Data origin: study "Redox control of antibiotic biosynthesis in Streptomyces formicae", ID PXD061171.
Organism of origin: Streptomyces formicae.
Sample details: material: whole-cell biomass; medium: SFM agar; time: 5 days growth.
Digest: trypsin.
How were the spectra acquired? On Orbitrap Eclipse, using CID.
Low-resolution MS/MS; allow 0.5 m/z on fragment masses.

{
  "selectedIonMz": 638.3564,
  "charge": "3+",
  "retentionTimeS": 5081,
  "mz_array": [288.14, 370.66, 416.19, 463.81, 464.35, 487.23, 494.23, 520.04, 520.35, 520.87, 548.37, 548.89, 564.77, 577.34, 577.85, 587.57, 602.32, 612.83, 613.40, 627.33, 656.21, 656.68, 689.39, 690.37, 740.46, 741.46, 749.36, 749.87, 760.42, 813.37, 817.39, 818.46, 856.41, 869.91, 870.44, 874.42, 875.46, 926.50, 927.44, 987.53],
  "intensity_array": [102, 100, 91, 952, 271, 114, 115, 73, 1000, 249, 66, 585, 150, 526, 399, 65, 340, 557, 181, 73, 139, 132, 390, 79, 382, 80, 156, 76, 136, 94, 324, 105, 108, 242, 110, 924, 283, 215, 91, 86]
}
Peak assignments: y2 at 288.14; y3 at 416.19; b6++ at 463.81; y4 at 487.23; y10++ at 494.23; b7++ at 520.35; b8++ at 548.89; b9++ at 577.34; y11++ at 587.57; y5 at 602.32; b10++ at 612.83; b4 at 627.33; b11++ at 656.21; y6 at 689.39; y6 iso1 at 690.37; b5 at 740.46; b5 iso1 at 741.46; b13++ at 749.36; y7 at 760.42; b14++ at 813.37; y8 at 817.39; y8 iso1 at 818.46; y9-H2O at 856.41; b15++ at 869.91; y9 at 874.42; y9 iso1 at 875.46; b6 at 926.50; b6 iso1 at 927.44; y10 at 987.53
Top hit: [TMTpro]-PGPALWLGGASDAQLR
Assignment confidence: near certain, 99%
Mods: a TMTpro tag on the N-terminus
Elemental formula: C80[13C]7H138N22[15N]2O24
Calculated mass: 1912.0491 Da
Mass error: -0.9 ppm
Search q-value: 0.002
Species: Streptomyces formicae
Neutral mass: 1912.047 Da